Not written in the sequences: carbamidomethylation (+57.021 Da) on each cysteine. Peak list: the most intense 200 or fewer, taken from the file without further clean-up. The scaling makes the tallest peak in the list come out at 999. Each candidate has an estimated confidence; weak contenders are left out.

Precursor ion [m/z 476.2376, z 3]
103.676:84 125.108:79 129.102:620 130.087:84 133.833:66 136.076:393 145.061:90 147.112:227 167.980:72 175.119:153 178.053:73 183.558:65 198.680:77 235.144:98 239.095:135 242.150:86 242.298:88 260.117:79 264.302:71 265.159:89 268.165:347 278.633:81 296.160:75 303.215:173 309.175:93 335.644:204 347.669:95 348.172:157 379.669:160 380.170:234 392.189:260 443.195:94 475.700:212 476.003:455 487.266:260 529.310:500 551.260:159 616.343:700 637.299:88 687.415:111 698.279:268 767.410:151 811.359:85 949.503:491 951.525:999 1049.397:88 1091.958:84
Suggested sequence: SGDKM[Oxidation]YISPEKR - almost certain
Calculated monoisotopic mass: 1425.6922 Da; Error: -0.9 ppm; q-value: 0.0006
Peak assignments:
175.12 y1 +R
303.22 y2 +K
529.31 y4 +PE
265.16 y4^2
616.34 y5 +S
145.06 b2 +SG
698.28 b6
136.08 Imm-Y

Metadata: The sample material stems from Flavobacterium johnsoniae. Experimental condition: strain: CJ1827 (streptomycin-resistant derivative of ATCC 17061); material: cell lysate; medium: Casitone Yeast Extract (CYE); extract: anti-GFP co-immunoprecipitation after DSSO cross-linking. Proteolysis: trypsin. Measurements were performed with Q Exactive Plus as the instrument. Peaks come from MaxQuant's processed lists, in which most multiply charged fragments are given as 1+.